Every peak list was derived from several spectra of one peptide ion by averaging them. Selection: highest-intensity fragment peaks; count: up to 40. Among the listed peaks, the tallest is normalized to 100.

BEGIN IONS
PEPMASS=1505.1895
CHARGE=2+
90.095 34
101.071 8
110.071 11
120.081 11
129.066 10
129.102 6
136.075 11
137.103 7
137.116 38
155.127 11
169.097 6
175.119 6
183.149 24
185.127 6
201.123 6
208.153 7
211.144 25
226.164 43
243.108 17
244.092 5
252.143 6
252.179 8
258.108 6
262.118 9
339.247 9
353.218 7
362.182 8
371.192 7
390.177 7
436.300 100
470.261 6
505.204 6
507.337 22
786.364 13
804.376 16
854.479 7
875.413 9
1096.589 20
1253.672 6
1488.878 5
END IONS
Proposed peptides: {"GANFDKYAGQDIVSNASC[Pyro-carbamidomethyl]TTNC[Carbamidomethyl]LAPLAK[Pyro-carbamidomethyl]": "tentative"}
Labelled peaks: 101.071 (a2), 120.081 (immonium F), 129.066 (b2), 136.075 (immonium Y), 169.097 (y1-H2O), 243.108 (b3), 353.218 (y3-H2O), 362.182 (a4), 390.177 (b4), 505.204 (b5)

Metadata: The sample was obtained from Escherichia coli. Fragmentation used: HCD.